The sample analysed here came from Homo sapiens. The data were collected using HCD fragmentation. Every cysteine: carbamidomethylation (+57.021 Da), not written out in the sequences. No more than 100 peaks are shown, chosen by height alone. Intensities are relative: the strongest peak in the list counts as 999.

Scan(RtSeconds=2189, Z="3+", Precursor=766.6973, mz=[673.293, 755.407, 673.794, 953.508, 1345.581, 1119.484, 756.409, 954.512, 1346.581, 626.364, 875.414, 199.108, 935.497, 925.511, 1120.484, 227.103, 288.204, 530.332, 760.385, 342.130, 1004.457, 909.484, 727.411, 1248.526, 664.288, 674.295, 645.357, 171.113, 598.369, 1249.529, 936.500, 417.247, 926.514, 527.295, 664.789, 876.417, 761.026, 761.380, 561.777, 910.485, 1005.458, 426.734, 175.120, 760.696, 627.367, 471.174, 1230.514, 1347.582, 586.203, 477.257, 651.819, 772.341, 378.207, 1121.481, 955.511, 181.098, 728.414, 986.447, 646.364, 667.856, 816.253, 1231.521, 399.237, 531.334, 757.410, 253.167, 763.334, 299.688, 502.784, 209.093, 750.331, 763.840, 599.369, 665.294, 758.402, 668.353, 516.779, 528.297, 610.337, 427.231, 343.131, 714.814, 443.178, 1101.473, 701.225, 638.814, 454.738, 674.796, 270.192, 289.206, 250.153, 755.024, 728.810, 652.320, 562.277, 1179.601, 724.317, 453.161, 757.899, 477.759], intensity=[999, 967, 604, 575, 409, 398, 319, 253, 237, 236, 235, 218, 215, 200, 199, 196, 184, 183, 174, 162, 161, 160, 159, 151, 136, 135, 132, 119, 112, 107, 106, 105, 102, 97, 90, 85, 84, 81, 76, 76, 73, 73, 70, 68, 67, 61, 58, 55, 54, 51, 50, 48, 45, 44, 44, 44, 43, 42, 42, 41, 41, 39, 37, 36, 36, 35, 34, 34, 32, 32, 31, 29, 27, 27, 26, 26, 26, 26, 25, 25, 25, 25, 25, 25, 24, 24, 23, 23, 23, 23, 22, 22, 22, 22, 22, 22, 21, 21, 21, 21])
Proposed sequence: LREQVEPTPEDEDDDIELR
Assignment confidence: very high
Close rivals: -
Formula: C95H152N26O40
Theoretical neutral mass: 2297.0659 Da
Error: +1.8 ppm
Cleavages seen: 17 of 18
Protein match: Retrotransposon-derived protein PEG10 (PEG10, Q86TG7)
Protein positions: 44-62
Taxon: Homo sapiens
Neutral mass: 2297.070 Da
Order not shown by the fragments: L1-R2
Peak identities: [(171.113, "PT-CO internal"), (175.120, "y(1)"), (181.098, "PT-H2O internal"), (199.108, "PT internal"), (209.093, "EP-H2O internal"), (227.103, "EP internal"), (253.167, "b(2)-NH3"), (270.192, "b(2)"), (288.204, "y(2)"), (289.206, "y(2) iso1"), (342.130, "PED internal"), (343.131, "PED internal iso1"), (378.207, "b(6) 2+"), (399.237, "b(3)"), (417.247, "y(3)"), (426.734, "b(7) 2+"), (443.178, "TPED internal"), (471.174, "PEDE internal"), (477.257, "b(8) 2+"), (477.759, "b(8) 2+ iso1"), (516.779, "b(9)-H2O 2+"), (527.295, "b(4)"), (528.297, "b(4) iso1"), (530.332, "y(4)"), (531.334, "y(4) iso1"), (586.203, "PEDED internal"), (598.369, "a(5)"), (599.369, "a(5) iso1"), (626.364, "b(5)"), (627.367, "b(5) iso1"), (638.814, "b(11)-H2O 2+"), (645.357, "y(5)"), (646.364, "y(5) iso1"), (664.288, "y(11)-H2O 2+"), (664.789, "y(11)-H2O 2+ iso1"), (665.294, "y(11)-H2O 2+ iso2"), (673.293, "y(11) 2+"), (673.794, "y(11) 2+ iso1"), (674.295, "y(11) 2+ iso2"), (674.796, "y(11) 2+ iso3"), (701.225, "PEDEDD internal"), (714.814, "y(12)-H2O 2+"), (727.411, "a(6)"), (728.414, "a(6) iso1"), (755.407, "b(6)"), (756.409, "b(6) iso1"), (757.410, "b(6) iso2"), (760.385, "y(6)"), (760.696, "parent-H2O 3+"), (761.026, "parent-H2O 3+ iso1"), (763.334, "y(13)-H2O 2+"), (763.840, "y(13)-H2O 2+ iso1"), (772.341, "y(13) 2+"), (875.414, "y(7)"), (876.417, "y(7) iso1"), (925.511, "a(8)"), (926.514, "a(8) iso1"), (935.497, "b(8)-H2O"), (936.500, "b(8)-H2O iso1"), (953.508, "b(8)"), (954.512, "b(8) iso1"), (955.511, "b(8) iso2"), (986.447, "y(8)-H2O"), (1004.457, "y(8)"), (1005.458, "y(8) iso1"), (1101.473, "y(9)-H2O"), (1119.484, "y(9)"), (1120.484, "y(9) iso1"), (1121.481, "y(9) iso2"), (1179.601, "b(10)"), (1230.514, "y(10)-H2O"), (1231.521, "y(10)-H2O iso1"), (1248.526, "y(10)"), (1249.529, "y(10) iso1"), (1345.581, "y(11)"), (1346.581, "y(11) iso1"), (1347.582, "y(11) iso2")]